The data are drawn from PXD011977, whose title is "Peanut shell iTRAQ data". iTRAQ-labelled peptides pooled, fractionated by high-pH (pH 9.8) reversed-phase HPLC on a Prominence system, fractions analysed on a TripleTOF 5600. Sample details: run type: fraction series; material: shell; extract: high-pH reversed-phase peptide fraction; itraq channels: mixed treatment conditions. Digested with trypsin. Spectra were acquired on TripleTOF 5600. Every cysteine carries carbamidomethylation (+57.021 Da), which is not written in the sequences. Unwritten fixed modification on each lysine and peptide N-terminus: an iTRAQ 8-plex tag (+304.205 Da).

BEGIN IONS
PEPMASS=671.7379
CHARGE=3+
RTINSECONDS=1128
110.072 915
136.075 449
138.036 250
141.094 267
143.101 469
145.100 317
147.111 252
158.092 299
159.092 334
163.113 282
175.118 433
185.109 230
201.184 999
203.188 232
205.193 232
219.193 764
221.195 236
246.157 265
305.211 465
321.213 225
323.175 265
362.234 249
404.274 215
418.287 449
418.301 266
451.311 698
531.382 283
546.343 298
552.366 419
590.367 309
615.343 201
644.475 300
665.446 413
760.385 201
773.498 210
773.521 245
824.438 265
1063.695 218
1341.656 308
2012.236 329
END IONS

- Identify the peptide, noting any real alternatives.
  IILEPGVGHQITK
Chance of being right: 0.99

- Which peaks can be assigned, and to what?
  [(110.072, "Imm-H"), (451.311, "y1"), (305.211, "tag ion"), (552.366, "y2"), (665.446, "y3"), (644.475, "b3"), (531.382, "b2"), (418.301, "b1"), (773.498, "b4")]

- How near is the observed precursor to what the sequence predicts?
  By calculation the m/z is 671.7487, which means an error of -16.1 ppm.

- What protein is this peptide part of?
  Peptidase S9 prolyl oligopeptidase catalytic domain-containing protein (Ahy_A10g048149, A0A445B4E2), residues 432 to 444 (shared; other genes: 1).